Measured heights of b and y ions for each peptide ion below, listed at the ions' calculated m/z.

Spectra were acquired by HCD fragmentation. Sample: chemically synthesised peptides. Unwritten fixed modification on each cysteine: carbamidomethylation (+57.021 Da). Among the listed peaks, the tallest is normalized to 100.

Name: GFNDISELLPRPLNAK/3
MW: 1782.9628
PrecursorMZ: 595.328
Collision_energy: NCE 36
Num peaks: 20
147.113 14 y1
205.097 24 b2
218.150 8 y2
319.140 4 b3
332.193 4 y3
398.245 12 y7²⁺
434.167 10 b4
454.787 9 y8²⁺
511.329 15 y9²⁺
542.330 8 y5
575.851 7 y10²⁺
619.367 30 y11²⁺
675.909 8 y12²⁺
733.422 5 y13²⁺
790.444 5 y14²⁺
795.484 100 y7
908.568 33 y8
1021.652 24 y9
1150.694 11 y10
1237.726 27 y11

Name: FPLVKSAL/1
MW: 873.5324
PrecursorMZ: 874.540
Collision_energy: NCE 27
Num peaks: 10
245.128 24 b2
358.213 84 b3
418.266 75 y4
457.281 100 b4
517.334 41 y5
585.376 80 b5
630.419 8 y6
672.408 58 b6
727.471 14 y7
743.445 65 b7

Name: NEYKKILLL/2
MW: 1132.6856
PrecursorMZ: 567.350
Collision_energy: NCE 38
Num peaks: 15
132.102 47 y1
244.093 100 b2
245.186 77 y2
358.270 3 y3
388.719 3 b6²⁺
407.156 44 b3
445.261 3 b7²⁺
445.807 6 y7²⁺
535.251 5 b4
599.449 17 y5
663.346 26 b5
727.544 18 y6
776.430 45 b6
889.514 32 b7
890.607 8 y7

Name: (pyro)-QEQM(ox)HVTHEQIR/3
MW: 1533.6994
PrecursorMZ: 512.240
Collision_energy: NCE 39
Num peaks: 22
175.119 54 y1
241.082 51 b2
288.203 20 y2
341.685 82 y5²⁺
369.140 47 b3
392.209 35 y6²⁺
416.262 59 y3
441.743 17 y7²⁺
495.709 2 b8²⁺
510.273 29 y8²⁺
516.176 4 b4
545.304 100 y4
560.230 1 b9²⁺
583.790 3 y9²⁺
624.259 1 b10²⁺
653.235 7 b5
682.363 36 y5
752.303 3 b6
783.411 57 y6
853.351 2 b7
882.479 25 y7
1019.538 4 y8

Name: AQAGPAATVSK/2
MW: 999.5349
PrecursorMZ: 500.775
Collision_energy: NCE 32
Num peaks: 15
147.113 6 y1
200.103 81 b2
234.145 8 y2
271.140 15 b3
328.162 3 b4
333.213 5 y3
337.198 8 y7²⁺
365.708 3 y8²⁺
434.261 12 y4
465.256 2 y10²⁺
505.298 8 y5
576.335 4 y6
673.388 29 y7
730.409 44 y8
801.446 100 y9

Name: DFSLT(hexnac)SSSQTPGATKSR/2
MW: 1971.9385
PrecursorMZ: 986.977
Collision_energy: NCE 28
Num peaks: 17
175.119 6 y1
262.151 10 y2
263.103 12 b2
350.135 27 b3
390.246 10 y3
463.219 10 b4
491.294 12 y4
562.331 1 y5
603.807 6 y12²⁺
619.352 5 y6
716.405 100 y7
817.453 32 y8
945.511 18 y9
1032.543 28 y10
1119.575 28 y11
1206.607 40 y12
1510.734 2 y13

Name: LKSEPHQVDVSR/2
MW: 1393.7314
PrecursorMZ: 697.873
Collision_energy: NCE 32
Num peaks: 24
175.119 8 y1
242.186 18 b2
262.151 4 y2
329.218 6 b3
361.219 27 y3
420.720 11 y7²⁺
458.261 13 b4
469.246 44 y8²⁺
476.246 11 y4
517.767 2 b9²⁺
533.767 2 y9²⁺
575.315 12 y5
577.283 38 y10²⁺
641.331 25 y11²⁺
692.373 3 b6
703.373 18 y6
820.431 3 b7
840.432 9 y7
919.500 5 b8
937.485 100 y8
1034.526 10 b9
1066.528 9 y9
1133.595 3 b10
1153.560 49 y10

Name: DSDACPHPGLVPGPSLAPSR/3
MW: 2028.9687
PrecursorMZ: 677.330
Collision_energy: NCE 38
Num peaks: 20
175.119 15 y1
203.066 13 b2
262.151 2 y2
318.093 22 b3
359.204 37 y3
364.208 48 y7²⁺
389.130 14 b4
430.241 52 y4
441.246 22 y9²⁺
543.325 36 y5
549.161 3 b5
630.357 54 y6
727.410 41 y7
783.273 28 b7
784.431 89 y8
881.484 100 y9
937.347 14 b9
1050.431 30 b10
1149.499 16 b11
1247.711 32 y13

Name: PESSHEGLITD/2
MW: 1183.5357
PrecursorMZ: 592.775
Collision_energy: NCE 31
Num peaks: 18
134.045 9 y1
227.103 19 b2
235.092 100 y2
314.135 2 b3
334.138 4 b6²⁺
348.177 5 y3
362.648 32 b7²⁺
419.190 90 b8²⁺
475.733 21 b9²⁺
526.256 19 b10²⁺
538.226 9 b5
667.268 13 b6
784.384 3 y7
837.374 88 b8
950.458 50 b9
958.448 11 y9
1051.505 1 b10
1087.490 6 y10

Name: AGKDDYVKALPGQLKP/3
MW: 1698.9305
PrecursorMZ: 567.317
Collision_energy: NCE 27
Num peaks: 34
116.071 58 y1
129.066 3 b2
244.166 14 y2
257.161 3 b3
320.195 22 y6²⁺
372.188 10 b4
376.737 4 y7²⁺
439.224 9 b8²⁺
474.743 41 b9²⁺
476.303 12 y9²⁺
487.215 13 b5
531.285 61 b10²⁺
542.330 4 y5
579.811 3 b11²⁺
607.369 7 y11²⁺
608.322 8 b12²⁺
639.382 89 y6
650.278 15 b6
664.882 7 y12²⁺
672.351 61 b13²⁺
722.396 14 y13²⁺
728.893 100 b14²⁺
749.346 45 b7
752.466 13 y7
786.443 6 y14²⁺
792.941 40 b15²⁺
814.954 3 y15²⁺
823.504 21 y8
877.441 10 b8
948.479 9 b9
951.599 5 y9
1061.563 23 b10
1215.637 2 b12
1343.695 4 b13

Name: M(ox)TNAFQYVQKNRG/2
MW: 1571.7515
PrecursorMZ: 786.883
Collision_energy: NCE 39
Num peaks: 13
249.090 96 b2
346.183 40 y3
363.133 30 b3
434.170 38 b4
474.278 44 y4
602.337 57 y5
701.405 73 y6
864.469 100 y7
992.527 91 y8
1139.596 78 y9
1210.633 42 y10
1324.676 44 y11
1425.723 10 y12

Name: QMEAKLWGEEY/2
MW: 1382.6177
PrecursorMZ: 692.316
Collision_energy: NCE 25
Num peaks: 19
182.081 100 y1
260.106 24 b2
311.124 38 y2
389.149 12 b3
440.166 6 y3
460.186 7 b4
497.188 15 y4
588.281 6 b5
601.779 13 b10²⁺
701.365 12 b6
796.351 15 y6
887.444 16 b7
924.446 28 y7
944.466 4 b8
995.483 38 y8
1073.508 15 b9
1124.526 68 y9
1202.551 13 b10
1255.566 10 y10